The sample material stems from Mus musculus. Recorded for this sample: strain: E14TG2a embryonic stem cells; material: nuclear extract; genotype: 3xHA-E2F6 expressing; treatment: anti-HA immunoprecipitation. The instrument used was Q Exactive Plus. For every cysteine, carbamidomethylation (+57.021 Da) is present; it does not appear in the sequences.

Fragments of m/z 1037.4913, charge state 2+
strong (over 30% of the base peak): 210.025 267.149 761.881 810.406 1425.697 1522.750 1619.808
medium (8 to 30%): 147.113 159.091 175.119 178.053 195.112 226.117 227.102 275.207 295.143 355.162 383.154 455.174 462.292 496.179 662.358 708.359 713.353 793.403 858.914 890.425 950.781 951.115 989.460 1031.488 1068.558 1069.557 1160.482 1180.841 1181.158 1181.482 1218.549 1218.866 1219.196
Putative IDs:
1. FFCPPPCVYLMGSGWKK: almost certain, 99%
Modifications: only the fixed ones
Calculated mass: 2072.9675 Da
Error: +0.3 ppm
Cleavages seen: 9 of 16
Species: Mus musculus
Neutral mass: 2072.968 Da
Stretches of unproven order: P6-V8, Y9-L10, G12-W15
Marked peaks:
ion	m/z
y(1)	147.113
y(2)	275.207
y(6)	662.358
y(7)	793.403
y(9)	1069.557
y(12)	1425.697
y(12)++	713.353
y(13)	1522.750
y(13)++	761.881
y(14)	1619.808
y(14)++	810.406
y(15)++	890.425
b(2)	295.143
b(3)	455.174
a(2)	267.149
int(PP)	195.112
immonium W	159.091